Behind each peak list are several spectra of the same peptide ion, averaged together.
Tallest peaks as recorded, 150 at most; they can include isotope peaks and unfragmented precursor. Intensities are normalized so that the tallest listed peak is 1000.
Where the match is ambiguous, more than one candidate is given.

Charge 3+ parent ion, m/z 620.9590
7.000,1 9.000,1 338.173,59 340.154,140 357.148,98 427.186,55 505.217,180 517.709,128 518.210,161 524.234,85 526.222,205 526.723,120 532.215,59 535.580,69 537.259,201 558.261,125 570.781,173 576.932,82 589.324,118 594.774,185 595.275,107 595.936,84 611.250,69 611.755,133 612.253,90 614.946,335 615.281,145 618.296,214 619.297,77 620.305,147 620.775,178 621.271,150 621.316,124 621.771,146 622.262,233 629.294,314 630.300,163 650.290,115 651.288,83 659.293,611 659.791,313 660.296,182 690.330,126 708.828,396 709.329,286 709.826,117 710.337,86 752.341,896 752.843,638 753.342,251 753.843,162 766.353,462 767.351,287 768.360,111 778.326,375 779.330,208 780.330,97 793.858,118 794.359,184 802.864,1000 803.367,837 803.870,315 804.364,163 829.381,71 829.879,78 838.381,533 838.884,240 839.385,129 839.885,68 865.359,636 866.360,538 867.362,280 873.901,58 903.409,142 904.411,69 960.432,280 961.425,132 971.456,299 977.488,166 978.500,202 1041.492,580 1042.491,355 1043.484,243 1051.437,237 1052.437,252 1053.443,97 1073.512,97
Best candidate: GGAATSVEDLGHHAGYYR (confidence 99%)
Modifications: none
Calculated mass: 1859.8551 Da
Share of listed intensity explained: 59%
Residues whose order the peaks leave open: G15-Y16, Y17-R18
Identified fragments: 338.173 -> y2; 340.154 -> b5-H2O; 427.186 -> b6-H2O; 537.259 -> y9^2; 558.261 -> y4; 594.774 -> y10^2; 595.275 -> y10^2+i; 614.946 -> p-H2O^3; 615.281 -> p-H2O^3+i; 629.294 -> y5; 630.300 -> y5+i; 650.290 -> y11-H2O^2; 659.293 -> y11^2; 659.791 -> y11^2+i; 660.296 -> y11^2+2i; 708.828 -> y12^2; 709.329 -> y12^2+i; 709.826 -> y12^2+2i; 710.337 -> y12^2+3i; 752.341 -> y13^2; 752.843 -> y13^2+i; 753.342 -> y13^2+2i; 753.843 -> y13^2+3i; 766.353 -> y6; 767.351 -> y6+i; 768.360 -> y6+2i; 793.858 -> y14-H2O^2; 794.359 -> y14-NH3^2; 802.864 -> y14^2; 803.367 -> y14^2+i; 803.870 -> y14^2+2i; 804.364 -> y14^2+3i; 829.381 -> y15-H2O^2; 829.879 -> y15-H2O^2+i; 838.381 -> y15^2; 838.884 -> y15^2+i; 839.385 -> y15^2+2i; 839.885 -> y15^2+3i; 873.901 -> y16^2; 903.409 -> y7; 904.411 -> y7+i; 960.432 -> y8; 961.425 -> y8+i; 1073.512 -> y9

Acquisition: Sample origin: Zea mays. Which fragmentation method? CID.